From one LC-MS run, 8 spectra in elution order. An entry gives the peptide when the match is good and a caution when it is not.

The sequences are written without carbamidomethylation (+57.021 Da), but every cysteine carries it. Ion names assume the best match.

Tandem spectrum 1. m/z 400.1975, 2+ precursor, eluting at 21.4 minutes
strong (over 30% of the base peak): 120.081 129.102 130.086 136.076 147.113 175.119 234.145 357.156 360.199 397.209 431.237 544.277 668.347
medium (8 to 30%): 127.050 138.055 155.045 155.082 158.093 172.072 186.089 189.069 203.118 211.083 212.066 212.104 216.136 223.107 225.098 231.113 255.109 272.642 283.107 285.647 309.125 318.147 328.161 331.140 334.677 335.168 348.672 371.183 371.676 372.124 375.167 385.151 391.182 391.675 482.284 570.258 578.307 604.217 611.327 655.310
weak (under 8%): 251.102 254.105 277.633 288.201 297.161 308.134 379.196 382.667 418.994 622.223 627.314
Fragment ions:
175.119: y1 +R
288.201: y2 +L
482.284: y4 +GH
611.327: y5 +E
668.347: y6 +G
334.677: y6^2
189.069: b2 +MG
158.093: y1-NH3
297.161: y5-H2O^2
Match: MGEGHLR
Match confidence: 65%

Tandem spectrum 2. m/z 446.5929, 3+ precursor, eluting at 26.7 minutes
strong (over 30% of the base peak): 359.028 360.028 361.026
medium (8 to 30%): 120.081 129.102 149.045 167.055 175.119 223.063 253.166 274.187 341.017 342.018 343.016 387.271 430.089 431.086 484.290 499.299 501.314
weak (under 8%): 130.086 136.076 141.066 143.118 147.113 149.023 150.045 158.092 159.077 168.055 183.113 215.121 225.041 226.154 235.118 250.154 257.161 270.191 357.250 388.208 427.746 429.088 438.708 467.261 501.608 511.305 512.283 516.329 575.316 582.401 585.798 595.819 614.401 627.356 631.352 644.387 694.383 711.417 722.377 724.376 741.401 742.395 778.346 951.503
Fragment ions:
175.119: y1 +R
274.187: y2 +V
387.271: y3 +I
484.290: y4 +N[Ammonia-loss]
711.417: y6 +NI
270.191: b2 +IR
499.299: b4 +TQ
250.154: b4^2
627.356: b5 +Q
741.401: b6 +N
427.746: b7^2 +I
951.503: b8 +N[Ammonia-loss]
158.092: y1-NH3
257.161: y2-NH3
467.261: y4-NH3
694.383: y6-NH3
253.166: b2-NH3
724.376: b6-NH3
Match: IRTQQNIN[Ammonia-loss]IVR
Match confidence: 35%
Other possibilities: IRTQQN[Ammonia-loss]INIVR, probability 35%
Localization is not certain.

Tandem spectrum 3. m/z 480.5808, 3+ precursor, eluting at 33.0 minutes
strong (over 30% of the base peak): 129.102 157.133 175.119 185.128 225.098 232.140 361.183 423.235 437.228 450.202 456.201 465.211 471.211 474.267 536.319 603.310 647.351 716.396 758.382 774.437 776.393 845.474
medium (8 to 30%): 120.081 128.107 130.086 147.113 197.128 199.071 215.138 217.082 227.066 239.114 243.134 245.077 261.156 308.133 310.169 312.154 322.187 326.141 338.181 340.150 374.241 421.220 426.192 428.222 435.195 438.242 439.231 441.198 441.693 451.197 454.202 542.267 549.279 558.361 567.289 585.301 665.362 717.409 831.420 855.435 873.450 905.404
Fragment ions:
175.119: y1 +R
322.187: y2 +F
423.235: y3 +T
536.319: y4 +I
665.362: y5 +E
776.393: y6 +E[Dehydrated]
873.450: y7 +P
437.228: y7^2
338.181: b3 +ISH
439.231: b4 +T
567.289: b5 +Q
647.351: y5-H2O
758.382: y6-H2O
855.435: y7-H2O
428.222: y7-H2O^2
421.220: b4-H2O
549.279: b5-H2O
454.202: internal-SHTQ
120.081: imm F
Match: ISHTQPE[Dehydrated]EITFR
Match confidence: 60%
Other possibilities: ISHTQPEE[Dehydrated]ITFR, probability 30%
Localization is not certain.

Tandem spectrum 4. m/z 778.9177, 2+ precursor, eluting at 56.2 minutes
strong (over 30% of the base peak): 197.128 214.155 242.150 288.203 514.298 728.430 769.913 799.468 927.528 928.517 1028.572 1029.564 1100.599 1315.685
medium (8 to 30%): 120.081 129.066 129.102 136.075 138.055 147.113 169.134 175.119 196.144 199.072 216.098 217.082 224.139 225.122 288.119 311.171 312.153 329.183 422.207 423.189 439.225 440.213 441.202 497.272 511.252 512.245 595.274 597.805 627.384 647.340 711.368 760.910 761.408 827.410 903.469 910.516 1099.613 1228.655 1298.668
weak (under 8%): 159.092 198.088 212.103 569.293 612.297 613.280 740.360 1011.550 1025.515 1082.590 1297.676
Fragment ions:
175.119: y1 +R
288.203: y2 +L
514.298: y4 +PE
627.384: y5 +L
728.430: y6 +T
799.468: y7 +A
927.528: y8 +Q
1028.572: y9 +T
1099.613: y10 +A
1228.655: y11 +Q[Deamidated]
1315.685: y12 +S
242.150: b2 +QL
329.183: b3 +S
497.272: y4-NH3
1011.550: y9-NH3
1082.590: y10-NH3
1297.676: y12-H2O
1298.668: y12-NH3
224.139: b2-H2O
225.122: b2-NH3
311.171: b3-H2O
312.153: b3-NH3
440.213: b4-H2O
441.202: b4-NH3
511.252: b5-H2O
612.297: b6-H2O
613.280: b6-NH3
740.360: b7-H2O
214.155: a2
769.913: precursor-H2O^2
199.072: internal-SQ[Deamidated]-H2O
217.082: internal-SQ[Deamidated]
288.119: internal-SQ[Deamidated]A
Match: QLSQ[Deamidated]ATQATLPELR
Match confidence: 90%
Other possibilities: QLSQATQ[Deamidated]ATLPELR, probability 5%
Localization is not certain.
Modified residues: deamidation on Q4
Intensity explained: 65%
Bonds covered: 11 of 13
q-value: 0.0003
Stretches of unproven order: Q1-L2, P11-E12

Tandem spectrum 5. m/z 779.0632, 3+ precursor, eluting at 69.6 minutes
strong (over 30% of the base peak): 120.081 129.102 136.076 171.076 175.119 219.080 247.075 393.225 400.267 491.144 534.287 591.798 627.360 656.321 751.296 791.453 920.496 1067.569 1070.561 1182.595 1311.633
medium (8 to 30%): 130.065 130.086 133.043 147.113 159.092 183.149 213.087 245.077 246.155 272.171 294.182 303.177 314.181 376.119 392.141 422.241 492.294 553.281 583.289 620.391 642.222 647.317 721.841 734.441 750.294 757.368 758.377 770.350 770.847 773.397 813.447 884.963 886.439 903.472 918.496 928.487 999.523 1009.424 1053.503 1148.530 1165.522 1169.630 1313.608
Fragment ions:
147.113: y1 +K
400.267: y3 +PR
758.377: y6 +NED
886.439: y7 +Q
999.523: y8 +I
1070.561: y9 +A
1169.630: y10 +V
129.102: y1-H2O
130.086: y1-NH3
120.081: b2-H2O^2
1148.530: b9-NH3
136.076: imm Y
159.092: imm W
Match: QKMYPWM[Oxidation]ALVAIQNEDPRK isolated at M+1
Match confidence: 55%
Other possibilities: QKM[Oxidation]YPWMALVAIQNEDPRK isolated at M+1, probability 30%; QKMYPW[Oxidation]MALVAIQNEDPRK isolated at M+1, probability 5%
Localization is not certain.

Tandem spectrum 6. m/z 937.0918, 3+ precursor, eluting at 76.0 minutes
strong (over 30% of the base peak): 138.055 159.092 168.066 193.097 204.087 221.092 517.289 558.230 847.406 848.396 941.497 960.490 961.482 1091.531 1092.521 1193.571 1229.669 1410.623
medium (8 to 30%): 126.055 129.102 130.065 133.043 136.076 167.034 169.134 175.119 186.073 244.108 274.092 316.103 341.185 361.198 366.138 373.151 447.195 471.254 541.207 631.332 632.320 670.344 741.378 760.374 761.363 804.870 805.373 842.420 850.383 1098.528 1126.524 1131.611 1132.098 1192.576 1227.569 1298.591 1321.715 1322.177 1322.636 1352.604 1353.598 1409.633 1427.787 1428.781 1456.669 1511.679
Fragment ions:
175.119: y1 +R
361.198: y2 +W
517.289: y4 +GV
632.320: y5 +N[Deamidated]
761.363: y6 +E
848.396: y7 +S
961.482: y8 +L
1092.521: y9 +M
1193.571: y10 +T
1353.598: y11 +C
1410.623: y12 +G
1511.679: y13 +T
1126.524: y20^2
244.108: b2 +WG
373.151: b3 +E
558.230: b5 +GQ
1098.528: b10
1227.569: b11 +E
1298.591: b12 +A
1456.669: b14 +TG
541.207: b5-NH3
850.383: b16-H2O^2
341.185: internal-PDK
670.344: internal-PDKSIE
133.043: imm C(cam)
159.092: imm W
Match: WGEGQPDKSIEATGCTMLSEN[Deamidated]GVWR
Match confidence: 95%
Modified residues: deamidation on N21
Intensity explained: 40%
Bonds covered: 17 of 24
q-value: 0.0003
Stretches of unproven order: W1-G2, G4-Q5, P6-I10, G22-V23

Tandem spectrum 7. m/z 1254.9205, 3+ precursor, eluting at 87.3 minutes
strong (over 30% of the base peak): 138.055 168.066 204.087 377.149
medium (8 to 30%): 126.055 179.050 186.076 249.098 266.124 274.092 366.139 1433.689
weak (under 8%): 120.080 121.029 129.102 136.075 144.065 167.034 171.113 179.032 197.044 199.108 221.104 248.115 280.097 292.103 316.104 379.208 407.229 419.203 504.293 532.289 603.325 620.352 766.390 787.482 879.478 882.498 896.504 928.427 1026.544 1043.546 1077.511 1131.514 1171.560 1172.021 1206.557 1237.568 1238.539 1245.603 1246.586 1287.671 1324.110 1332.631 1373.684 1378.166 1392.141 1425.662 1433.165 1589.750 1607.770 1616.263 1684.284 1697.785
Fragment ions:
179.050: y1 +C
280.097: y2 +T
377.149: y3 +P
266.124: b2 +QH
379.208: b3 +L
620.352: b6 +GLA
896.504: b8 +YL
1287.671: b11 +FPF
248.115: b2-H2O
249.098: b2-NH3
419.203: b4-NH3
532.289: b5-NH3
603.325: b6-NH3
766.390: b7-NH3
879.478: b8-NH3
1026.544: b9-NH3
1684.284: b29-NH3^2
120.080: imm F
136.075: imm Y
Match: QHLGLAYLFPFPTYSHCGTVDQEHVINCVPTC isolated at M+2
Match confidence: 90%
Modified residues: only the fixed ones
Intensity explained: 25%
Bonds covered: 8 of 31
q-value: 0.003
Stretches of unproven order: Q1-H2, G4-A6, Y7-L8, F9-F11, P12-V29

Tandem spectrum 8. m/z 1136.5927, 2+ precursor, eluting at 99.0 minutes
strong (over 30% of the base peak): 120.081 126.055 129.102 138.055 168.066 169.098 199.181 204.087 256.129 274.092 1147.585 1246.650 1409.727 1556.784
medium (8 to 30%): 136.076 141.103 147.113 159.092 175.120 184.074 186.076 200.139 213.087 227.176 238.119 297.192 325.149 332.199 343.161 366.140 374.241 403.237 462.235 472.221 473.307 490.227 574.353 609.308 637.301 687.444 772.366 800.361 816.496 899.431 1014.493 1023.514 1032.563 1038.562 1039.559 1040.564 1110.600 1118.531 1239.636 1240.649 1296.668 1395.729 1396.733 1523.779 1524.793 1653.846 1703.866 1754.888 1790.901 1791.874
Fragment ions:
147.113: y1 +K
374.241: y3 +NI
473.307: y4 +V
574.353: y5 +T
687.444: y6 +L
816.496: y7 +E
1032.563: y9 +SE
1147.585: y10 +D
1246.650: y11 +V
1409.727: y12 +Y
1556.784: y13 +F
1703.866: y14 +F
1790.901: y15 +S
1023.514: y18^2 +PAS
227.176: b2 +LI
1240.649: b11
129.102: y1-H2O
1014.493: y18-H2O^2
199.181: a2
238.119: internal-PAS-H2O
256.129: internal-PAS
343.161: internal-PASS
637.301: internal-PASSFF
120.081: imm F
136.076: imm Y
Match: LIPASSFFYVDSEELTVNIK
Match confidence: 75%

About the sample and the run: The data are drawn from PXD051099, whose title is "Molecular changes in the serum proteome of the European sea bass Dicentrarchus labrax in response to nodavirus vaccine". The sample under study is from Dicentrarchus labrax. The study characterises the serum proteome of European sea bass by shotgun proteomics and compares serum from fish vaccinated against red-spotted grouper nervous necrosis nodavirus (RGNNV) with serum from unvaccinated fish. Recorded for this sample: material: blood serum. The peptides come from proteins digested with trypsin. Spectrometer: Orbitrap Exploris 480.